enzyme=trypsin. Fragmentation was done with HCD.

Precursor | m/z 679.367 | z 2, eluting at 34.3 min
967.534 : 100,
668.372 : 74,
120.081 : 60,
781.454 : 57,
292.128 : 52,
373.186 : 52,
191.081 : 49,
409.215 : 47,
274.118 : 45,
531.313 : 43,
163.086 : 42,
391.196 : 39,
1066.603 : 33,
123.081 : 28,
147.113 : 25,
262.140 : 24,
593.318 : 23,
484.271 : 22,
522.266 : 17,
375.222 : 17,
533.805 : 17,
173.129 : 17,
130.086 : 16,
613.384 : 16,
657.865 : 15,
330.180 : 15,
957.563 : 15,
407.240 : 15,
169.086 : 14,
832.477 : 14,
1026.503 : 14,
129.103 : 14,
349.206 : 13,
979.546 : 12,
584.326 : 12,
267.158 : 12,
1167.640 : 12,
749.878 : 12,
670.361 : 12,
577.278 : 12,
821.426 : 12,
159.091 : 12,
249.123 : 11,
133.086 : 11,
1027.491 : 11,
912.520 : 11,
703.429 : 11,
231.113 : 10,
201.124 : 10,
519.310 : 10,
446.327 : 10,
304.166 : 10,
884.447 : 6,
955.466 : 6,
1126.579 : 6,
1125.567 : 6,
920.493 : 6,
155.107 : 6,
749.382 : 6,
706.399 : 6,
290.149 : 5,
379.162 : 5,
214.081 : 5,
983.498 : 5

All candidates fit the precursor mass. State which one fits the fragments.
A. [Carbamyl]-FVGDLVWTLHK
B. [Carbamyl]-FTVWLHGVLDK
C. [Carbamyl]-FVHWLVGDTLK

[Carbamyl]-FTVWLHGVLDK (B). For the b and y ions, the match counts are 5 for A, 17 for B and 5 for C.

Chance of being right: 0.99
Labelled peaks: 120.081 is imm(F), 129.103 is y1-H2O, 130.086 is y1-NH3, 147.113 is y1, 159.091 is imm(W), 163.086 is a1, 173.129 is TV-CO internal, 191.081 is b1, 201.124 is TV internal, 262.140 is y2, 274.118 is b2-H2O, 292.128 is b2, 373.186 is b3-H2O, 375.222 is y3, 391.196 is b3, 407.240 is LHGV internal, 484.271 is y8++, 531.313 is y5, 533.805 is y9++, 577.278 is b4, 584.326 is y10++, 668.372 is y6, 670.361 is prec-H2O++, 781.454 is y7, 884.447 is b7, 967.534 is y8, 1066.603 is y9, 1167.640 is y10